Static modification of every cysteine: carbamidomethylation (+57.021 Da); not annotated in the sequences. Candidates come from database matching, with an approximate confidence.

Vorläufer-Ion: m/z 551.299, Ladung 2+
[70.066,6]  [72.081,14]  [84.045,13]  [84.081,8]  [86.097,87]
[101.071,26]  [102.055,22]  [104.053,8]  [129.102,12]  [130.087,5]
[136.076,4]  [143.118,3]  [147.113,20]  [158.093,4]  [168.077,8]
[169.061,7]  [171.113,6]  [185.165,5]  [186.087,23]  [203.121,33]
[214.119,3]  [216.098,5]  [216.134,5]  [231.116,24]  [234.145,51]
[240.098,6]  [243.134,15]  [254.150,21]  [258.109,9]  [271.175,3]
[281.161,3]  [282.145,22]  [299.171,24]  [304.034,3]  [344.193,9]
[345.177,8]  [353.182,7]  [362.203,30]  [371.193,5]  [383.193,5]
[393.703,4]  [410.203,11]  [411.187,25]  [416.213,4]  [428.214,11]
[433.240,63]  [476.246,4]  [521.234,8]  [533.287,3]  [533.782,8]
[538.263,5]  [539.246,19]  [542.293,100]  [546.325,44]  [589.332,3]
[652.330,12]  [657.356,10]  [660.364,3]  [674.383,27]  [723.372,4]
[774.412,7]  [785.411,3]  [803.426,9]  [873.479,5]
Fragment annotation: immonium E-H2O (84.05) | immonium K-NH3 (84.08) | immonium L/I (86.10) | a1 (101.07) | immonium E (102.06) | y1-H2O (129.10) | y1-NH3 (130.09) | GL-CO internal (143.12) | y1 (147.11) | a2 (158.09) | b2-H2O (168.08) | b2-NH3 (169.06) | GL internal (171.11) | b2 (186.09) | QS internal (216.10) | y2-H2O (216.13) | y2 (234.15) | EQ-H2O internal (240.10) | LE internal (243.13) | EQ internal (258.11) | a3 (271.18) | b3-H2O (281.16) | b3-NH3 (282.15) | b3 (299.17) | y3-H2O (344.19) | y3-NH3 (345.18) | LEQ-H2O internal (353.18) | y3 (362.20) | LEQ internal (371.19) | y7-NH3++ (393.70) | b4-H2O (410.20) | b4-NH3 (411.19) | y4-NH3 (416.21) | b4 (428.21) | y4 (433.24) | b5-H2O (538.26) | b5-NH3 (539.25) | parent-H2O++ (542.29) | y5 (546.33) | b6-NH3 (652.33) | y6-NH3 (657.36) | y6 (674.38) | b7-NH3 (723.37) | y7-H2O (785.41) | y7 (803.43)
First choice: QGLEQLAQSK (firm, 99%)
Modified residues: none; Molecular formula: C46H80N14O17; Theoretical neutral mass: 1100.5826 Da; Explained intensity: 83%; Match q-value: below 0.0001; Protein: chitinase (CNAG_03412, J9VT91); Organism: Cryptococcus neoformans; Measured neutral mass: 1100.583 Da; Residues whose order the peaks leave open: Q1-G2
Probable co-eluting peptide: MVVNALNSGAK/2 at m/z 552.30, with b2 (231.12) | y5 (476.25) | y6 (589.33) | y7 (660.36) | y8 (774.41) | y9 (873.48)

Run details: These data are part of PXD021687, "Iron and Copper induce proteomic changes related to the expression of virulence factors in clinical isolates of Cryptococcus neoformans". Source species: Cryptococcus neoformans VNI. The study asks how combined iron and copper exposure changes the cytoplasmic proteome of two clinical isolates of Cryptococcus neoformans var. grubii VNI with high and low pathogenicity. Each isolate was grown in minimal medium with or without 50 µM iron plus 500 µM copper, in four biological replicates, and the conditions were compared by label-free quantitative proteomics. Recorded for this sample: strain: clinical isolate 2807 (VNI); material: cytoplasmic protein extract of yeast cells; medium: minimal medium. The sample was digested using trypsin. These spectra were measured on Q Exactive HF.